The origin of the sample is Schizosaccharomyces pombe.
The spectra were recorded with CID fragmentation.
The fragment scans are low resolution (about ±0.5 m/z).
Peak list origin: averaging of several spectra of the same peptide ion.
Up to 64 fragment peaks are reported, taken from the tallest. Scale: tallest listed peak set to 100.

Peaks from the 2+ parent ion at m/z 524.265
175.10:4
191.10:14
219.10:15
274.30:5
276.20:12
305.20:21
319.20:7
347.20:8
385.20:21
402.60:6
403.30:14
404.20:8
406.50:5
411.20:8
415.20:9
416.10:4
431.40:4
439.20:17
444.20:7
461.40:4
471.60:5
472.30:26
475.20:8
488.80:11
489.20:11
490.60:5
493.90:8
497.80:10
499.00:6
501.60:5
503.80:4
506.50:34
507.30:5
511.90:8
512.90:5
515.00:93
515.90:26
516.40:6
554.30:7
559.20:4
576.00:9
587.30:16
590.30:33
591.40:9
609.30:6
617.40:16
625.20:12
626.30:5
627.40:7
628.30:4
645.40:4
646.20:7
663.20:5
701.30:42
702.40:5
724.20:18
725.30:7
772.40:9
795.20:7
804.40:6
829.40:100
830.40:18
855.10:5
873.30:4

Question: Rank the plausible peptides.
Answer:
- AFGANDSPIR (confidence 99%)

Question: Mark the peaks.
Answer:
m/z 829.40: y8
m/z 515.00: p-18^2+
m/z 701.30: y6
m/z 472.30: y4
m/z 385.20: y3
m/z 830.40: y8 isotope
m/z 587.30: y5
m/z 219.10: b2
m/z 191.10: a2
m/z 276.20: b3
m/z 488.80: y9^2+
m/z 772.40: y7
m/z 415.20: y8^2+
m/z 347.20: b4
m/z 646.20: b7-17
m/z 319.20: a4
m/z 444.20: b5-17
m/z 702.40: y6 isotope
m/z 663.20: b7
m/z 559.20: b6-17
m/z 175.10: y1
m/z 873.30: b9

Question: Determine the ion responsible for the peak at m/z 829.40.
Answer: The ion at m/z 829.40 is y8, corresponding to the last 8 residues (GANDSPIR), charge 1+.

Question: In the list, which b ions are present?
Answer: b2, b3, b4, b7 and b9.